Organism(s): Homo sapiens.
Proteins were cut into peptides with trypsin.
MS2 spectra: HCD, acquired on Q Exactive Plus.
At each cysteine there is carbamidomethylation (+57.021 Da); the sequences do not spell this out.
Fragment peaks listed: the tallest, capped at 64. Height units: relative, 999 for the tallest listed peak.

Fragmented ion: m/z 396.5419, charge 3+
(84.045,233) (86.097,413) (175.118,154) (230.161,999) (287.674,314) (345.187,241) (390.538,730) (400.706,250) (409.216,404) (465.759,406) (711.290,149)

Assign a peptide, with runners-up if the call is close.
QELQDDKRR
Estimated probability: 99%

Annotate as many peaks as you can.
[(84.045, "immonium E-H2O"), (86.097, "immonium L/I"), (175.118, "y1"), (230.161, "y3++"), (287.674, "y4++"), (345.187, "y5++"), (390.538, "precursor-H2O+++"), (400.706, "y6-NH3++"), (409.216, "y6++"), (465.759, "y7++"), (711.290, "b6-H2O")]

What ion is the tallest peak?
The m/z 230.161 peak is y3++, meaning the last 3 residues (KRR), charge 2+.